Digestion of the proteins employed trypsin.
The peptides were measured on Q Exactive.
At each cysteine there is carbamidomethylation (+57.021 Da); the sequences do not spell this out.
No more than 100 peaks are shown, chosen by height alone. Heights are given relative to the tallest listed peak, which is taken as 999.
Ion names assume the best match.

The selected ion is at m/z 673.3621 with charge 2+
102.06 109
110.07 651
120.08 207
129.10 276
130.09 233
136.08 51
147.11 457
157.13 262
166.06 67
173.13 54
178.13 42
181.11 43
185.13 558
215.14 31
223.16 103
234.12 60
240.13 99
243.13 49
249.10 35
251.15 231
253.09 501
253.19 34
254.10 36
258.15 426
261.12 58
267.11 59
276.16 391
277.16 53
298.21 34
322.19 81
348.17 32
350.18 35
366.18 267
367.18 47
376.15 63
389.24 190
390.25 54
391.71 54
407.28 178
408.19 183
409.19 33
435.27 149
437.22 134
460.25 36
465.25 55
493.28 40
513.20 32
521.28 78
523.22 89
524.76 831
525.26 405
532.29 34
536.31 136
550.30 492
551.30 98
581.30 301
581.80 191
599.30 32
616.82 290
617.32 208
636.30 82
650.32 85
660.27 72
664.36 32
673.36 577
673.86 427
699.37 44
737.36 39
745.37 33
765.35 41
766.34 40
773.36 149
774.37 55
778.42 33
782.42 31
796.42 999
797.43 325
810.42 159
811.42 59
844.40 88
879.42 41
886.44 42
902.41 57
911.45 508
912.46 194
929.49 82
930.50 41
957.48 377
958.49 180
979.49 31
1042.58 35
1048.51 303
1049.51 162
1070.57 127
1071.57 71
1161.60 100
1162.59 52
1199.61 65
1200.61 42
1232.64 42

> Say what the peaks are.
mz,ion
147.11,y1
276.16,y2
389.24,y3
536.31,y4
699.37,y5
796.42,y6
911.45,y7
1048.51,y8
524.76,y8^2
1161.60,y9
581.30,y9^2
1232.64,y10
616.82,y10^2
185.13,b2
298.21,b3
435.27,b4
550.30,b5
810.42,b7
957.48,b8
1070.57,b9
1199.61,b10
129.10,y1-H2O
130.09,y1-NH3
258.15,y2-H2O
778.42,y6-H2O
532.29,b5-H2O
157.13,a2
407.28,a4
782.42,a7
929.49,a8
1042.58,a9
664.36,precursor-H2O^2
673.36,precursor^2
215.14,int IE-CO
223.16,int LH-CO
243.13,int IE
251.15,int LH
253.09,int HD
261.12,int PY
322.19,int ALH
366.18,int LHD
376.15,int DPY
408.19,int PYF
437.22,int ALHD
513.20,int HDPY
521.28,int PYFI
523.22,int DPYF
650.32,int PYFIE
102.06,imm. E
110.07,imm. H
120.08,imm. F
136.08,imm. Y
254.10,int HD+i
277.16,y2+i
367.18,int LHD+i
390.25,y3+i
409.19,int PYF+i
525.26,y8^2+i
551.30,b5+i
581.80,y9^2+i
617.32,y10^2+i
673.86,precursor^2+i
797.43,y6+i
811.42,b7+i
912.46,y7+i
930.50,a8+i
958.49,b8+i
1049.51,y8+i
1071.57,b9+i
1162.59,y9+i
1200.61,b10+i

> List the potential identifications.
{"IALHDPYFIEK": 0.99}